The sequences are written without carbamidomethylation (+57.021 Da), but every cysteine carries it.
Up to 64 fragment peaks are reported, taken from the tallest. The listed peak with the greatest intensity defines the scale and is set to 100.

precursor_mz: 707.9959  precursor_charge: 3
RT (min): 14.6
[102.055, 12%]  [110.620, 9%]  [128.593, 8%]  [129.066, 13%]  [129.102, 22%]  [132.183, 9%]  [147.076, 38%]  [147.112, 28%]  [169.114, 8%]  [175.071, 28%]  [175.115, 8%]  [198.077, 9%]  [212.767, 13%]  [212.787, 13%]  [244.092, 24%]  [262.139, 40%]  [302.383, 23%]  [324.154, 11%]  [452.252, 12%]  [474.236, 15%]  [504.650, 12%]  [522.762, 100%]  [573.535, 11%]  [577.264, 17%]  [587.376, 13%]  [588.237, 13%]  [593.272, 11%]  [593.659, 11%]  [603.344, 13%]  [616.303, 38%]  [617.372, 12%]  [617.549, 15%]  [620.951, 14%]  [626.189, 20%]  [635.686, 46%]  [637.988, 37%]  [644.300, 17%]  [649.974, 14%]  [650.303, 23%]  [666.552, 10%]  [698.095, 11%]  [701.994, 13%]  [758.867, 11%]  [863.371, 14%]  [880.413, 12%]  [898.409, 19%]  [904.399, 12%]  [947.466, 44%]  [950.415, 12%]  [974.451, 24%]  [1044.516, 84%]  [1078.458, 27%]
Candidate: SSSTDQKESQPPEKTTEDK - 99%
PTMs: none
Calculated monoisotopic mass: 2120.9710 Da
Matched intensity: 57%
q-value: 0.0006
Protein: Neurofilament heavy polypeptide (Nefh, P19246)
Residues whose order the peaks leave open: S3-T4, D5-Q6, K7-E8, S9-Q10, P12-K14, T15-E17
Peak identities:
y1 147.112
y2 262.139
y5 593.272
y8 947.466
y8^2 474.236
y9 1044.516
y9^2 522.762
y13^2 758.867
y15^2 880.413
y17^2 974.451
y17^3 649.974
b2 175.071
b8 863.371
b10 1078.458
y1-18 129.102
b3-18 244.092
a2 147.076
p-18^3 701.994
PPE internal 324.154
PPEK internal 452.252
E immonium 102.055
y17^3 isotope 650.303

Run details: Organisms in this study: Mus musculus and Rattus norvegicus. The sample: material: brain membrane fraction; treatment: none (input membranes); method: Q Exactive HF-X, HCD top25. The proteins were cleaved with trypsin. The fragments were produced by HCD.